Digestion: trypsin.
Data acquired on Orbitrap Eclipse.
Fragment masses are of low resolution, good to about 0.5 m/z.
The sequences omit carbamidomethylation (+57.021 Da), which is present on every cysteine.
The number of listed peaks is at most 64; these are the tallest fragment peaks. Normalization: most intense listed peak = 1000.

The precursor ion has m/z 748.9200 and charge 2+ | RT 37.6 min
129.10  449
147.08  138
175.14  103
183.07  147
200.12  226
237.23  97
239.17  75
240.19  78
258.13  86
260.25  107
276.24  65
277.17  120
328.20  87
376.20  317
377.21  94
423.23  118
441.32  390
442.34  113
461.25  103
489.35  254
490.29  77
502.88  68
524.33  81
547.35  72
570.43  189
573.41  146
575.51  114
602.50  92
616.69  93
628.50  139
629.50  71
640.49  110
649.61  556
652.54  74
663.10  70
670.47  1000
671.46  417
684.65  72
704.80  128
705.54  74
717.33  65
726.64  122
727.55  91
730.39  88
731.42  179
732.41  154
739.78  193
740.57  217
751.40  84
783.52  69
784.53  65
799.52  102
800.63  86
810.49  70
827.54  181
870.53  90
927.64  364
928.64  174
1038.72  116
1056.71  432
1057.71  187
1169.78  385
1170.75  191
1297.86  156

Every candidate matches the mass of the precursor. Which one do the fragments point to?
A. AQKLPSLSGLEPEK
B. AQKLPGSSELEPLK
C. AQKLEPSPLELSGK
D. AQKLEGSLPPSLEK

Choice D (AQKLEGSLPPSLEK).

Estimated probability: 99%
Fragment assignments:
y1-H2O: 129.10
y1: 147.08
b2-NH3: 183.07
b2: 200.12
y2-H2O: 258.13
y2: 276.24
b3: 328.20
b4: 441.32
b4 isotope: 442.34
b5: 570.43
y5: 573.41
y12-H2O++: 640.49
y12++: 649.61
y6-H2O: 652.54
y6: 670.47
y6 isotope: 671.46
y7: 783.52
a8: 799.52
b8-NH3: 810.49
b8: 827.54
y8: 870.53
y9: 927.64
y9 isotope: 928.64
y10-H2O: 1038.72
y10: 1056.71
y10 isotope: 1057.71
y11: 1169.78
y11 isotope: 1170.75
y12: 1297.86